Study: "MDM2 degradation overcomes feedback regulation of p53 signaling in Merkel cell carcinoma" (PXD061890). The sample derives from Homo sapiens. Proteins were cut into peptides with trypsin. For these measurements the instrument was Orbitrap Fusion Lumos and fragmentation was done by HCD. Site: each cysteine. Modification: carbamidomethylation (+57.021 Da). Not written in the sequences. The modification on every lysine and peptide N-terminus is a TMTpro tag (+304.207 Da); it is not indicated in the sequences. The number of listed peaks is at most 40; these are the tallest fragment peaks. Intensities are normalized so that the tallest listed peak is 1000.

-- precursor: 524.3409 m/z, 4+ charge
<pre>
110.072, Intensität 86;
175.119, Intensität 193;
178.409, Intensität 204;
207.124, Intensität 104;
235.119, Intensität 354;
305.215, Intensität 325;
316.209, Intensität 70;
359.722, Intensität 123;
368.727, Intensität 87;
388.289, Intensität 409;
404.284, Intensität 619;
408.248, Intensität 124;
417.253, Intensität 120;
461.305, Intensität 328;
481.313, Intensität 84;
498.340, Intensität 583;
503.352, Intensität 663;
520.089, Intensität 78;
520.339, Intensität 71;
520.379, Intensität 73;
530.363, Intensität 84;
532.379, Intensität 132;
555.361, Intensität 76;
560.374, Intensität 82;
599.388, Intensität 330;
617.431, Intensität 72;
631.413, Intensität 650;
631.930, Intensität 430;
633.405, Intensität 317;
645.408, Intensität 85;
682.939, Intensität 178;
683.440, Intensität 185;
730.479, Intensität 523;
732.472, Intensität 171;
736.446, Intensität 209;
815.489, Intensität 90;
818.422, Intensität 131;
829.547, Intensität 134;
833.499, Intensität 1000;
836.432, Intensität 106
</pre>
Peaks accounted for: 175.119 (y1), 498.340 (y4), 599.388 (y5), 736.446 (y6), 368.727 (y6++), 833.499 (y7), 417.253 (y7++), 633.405 (y8++), 682.939 (y9++), 732.472 (y10++), 404.284 (b1), 503.352 (b2), 631.413 (b3), 730.479 (b4), 829.547 (b5), 481.313 (y4-NH3), 359.722 (y6-H2O++), 815.489 (y7-H2O), 408.248 (y7-H2O++), 520.089 (p-NH3++++), 207.124 (int. PH-CO), 235.119 (int. PH), 530.363 (int. KP), 532.379 (int. VK), 110.072 (imm. H), 305.215 (tag ion), 520.339 (p-NH3++++ M+1), 683.440 (y9++ M+1)
Best candidate: VVQVVKPHTPLIR
Confidence: secure, 99%
Mods: only the fixed ones
Theoretical neutral mass: 2093.3334 Da
Precursor mass error: +0.5 ppm
Matched intensity: 79%
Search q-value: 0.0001
From protein: Alpha-ketoglutarate dehydrogenase component 4 (KGD4, P82909)
Organism: Homo sapiens